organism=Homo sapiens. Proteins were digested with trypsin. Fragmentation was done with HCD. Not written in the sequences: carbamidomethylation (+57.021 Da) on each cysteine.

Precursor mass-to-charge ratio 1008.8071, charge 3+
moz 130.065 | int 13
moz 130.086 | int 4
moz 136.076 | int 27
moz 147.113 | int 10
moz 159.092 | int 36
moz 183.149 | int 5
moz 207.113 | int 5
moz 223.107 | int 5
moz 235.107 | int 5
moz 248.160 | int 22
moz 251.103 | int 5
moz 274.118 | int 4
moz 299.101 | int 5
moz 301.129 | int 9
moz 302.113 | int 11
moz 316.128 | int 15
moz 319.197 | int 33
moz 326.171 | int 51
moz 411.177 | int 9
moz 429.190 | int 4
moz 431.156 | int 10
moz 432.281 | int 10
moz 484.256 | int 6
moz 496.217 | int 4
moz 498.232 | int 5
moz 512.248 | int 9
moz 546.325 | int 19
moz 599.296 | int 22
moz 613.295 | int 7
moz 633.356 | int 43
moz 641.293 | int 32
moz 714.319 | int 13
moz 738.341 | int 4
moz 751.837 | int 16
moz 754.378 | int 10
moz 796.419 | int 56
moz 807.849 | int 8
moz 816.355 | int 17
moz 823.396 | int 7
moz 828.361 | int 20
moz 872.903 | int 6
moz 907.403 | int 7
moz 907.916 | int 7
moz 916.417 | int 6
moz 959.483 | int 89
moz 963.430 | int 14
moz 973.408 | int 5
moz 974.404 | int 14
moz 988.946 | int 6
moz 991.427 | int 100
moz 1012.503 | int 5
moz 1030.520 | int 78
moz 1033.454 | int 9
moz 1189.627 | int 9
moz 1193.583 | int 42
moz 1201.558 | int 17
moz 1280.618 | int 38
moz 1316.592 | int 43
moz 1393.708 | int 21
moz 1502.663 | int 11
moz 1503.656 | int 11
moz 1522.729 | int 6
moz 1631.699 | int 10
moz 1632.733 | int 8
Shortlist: {"HYQGIDNYPLDWELSYAYYSNIATK": "secure"}
Calculated monoisotopic mass: 3023.3978 Da
Intensity explained: 93%
Residues whose order the peaks leave open: H1-Y2, G4-I5, P9-L10
Marked peaks:
moz 130.065 | int 13 | ion unknown
moz 130.086 | int 4 | ion y1-NH3
moz 136.076 | int 27 | ion imm Y
moz 147.113 | int 10 | ion y1
moz 159.092 | int 36 | ion imm W
moz 183.149 | int 5 | ion unknown
moz 207.113 | int 5 | ion internal YA-CO
moz 223.107 | int 5 | ion internal SY-CO
moz 235.107 | int 5 | ion internal YA
moz 248.160 | int 22 | ion y2
moz 251.103 | int 5 | ion internal SY
moz 274.118 | int 4 | ion internal DW-CO
moz 299.101 | int 5 | ion unknown
moz 301.129 | int 9 | ion b2
moz 302.113 | int 11 | ion internal DW
moz 316.128 | int 15 | ion internal WE
moz 319.197 | int 33 | ion y3
moz 326.171 | int 51 | ion internal PLD
moz 411.177 | int 9 | ion b3-H2O
moz 429.190 | int 4 | ion b3
moz 431.156 | int 10 | ion internal DWE
moz 432.281 | int 10 | ion y4
moz 484.256 | int 6 | ion unknown
moz 496.217 | int 4 | ion b8^2
moz 498.232 | int 5 | ion unknown
moz 512.248 | int 9 | ion internal PLDW
moz 546.325 | int 19 | ion y5
moz 599.296 | int 22 | ion b5
moz 613.295 | int 7 | ion unknown
moz 633.356 | int 43 | ion y6
moz 641.293 | int 32 | ion internal PLDWE
moz 714.319 | int 13 | ion b6
moz 738.341 | int 4 | ion unknown
moz 751.837 | int 16 | ion b12^2
moz 754.378 | int 10 | ion internal PLDWEL
moz 796.419 | int 56 | ion y7
moz 807.849 | int 8 | ion b13-NH3^2
moz 816.355 | int 17 | ion b13^2
moz 823.396 | int 7 | ion unknown
moz 828.361 | int 20 | ion b7
moz 872.903 | int 6 | ion b14^2
moz 907.403 | int 7 | ion b15-H2O^2
moz 907.916 | int 7 | ion unknown
moz 916.417 | int 6 | ion b15^2
moz 959.483 | int 89 | ion y8
moz 963.430 | int 14 | ion a8
moz 973.408 | int 5 | ion b8-H2O
moz 974.404 | int 14 | ion b8-NH3
moz 988.946 | int 6 | ion b16-H2O^2
moz 991.427 | int 100 | ion b8
moz 1012.503 | int 5 | ion y9-H2O
moz 1030.520 | int 78 | ion y9
moz 1033.454 | int 9 | ion unknown
moz 1189.627 | int 9 | ion unknown
moz 1193.583 | int 42 | ion y10
moz 1201.558 | int 17 | ion b10
moz 1280.618 | int 38 | ion y11
moz 1316.592 | int 43 | ion b11
moz 1393.708 | int 21 | ion y12
moz 1502.663 | int 11 | ion b12
moz 1503.656 | int 11 | ion b12 iso1
moz 1522.729 | int 6 | ion y13
moz 1631.699 | int 10 | ion b13
moz 1632.733 | int 8 | ion unknown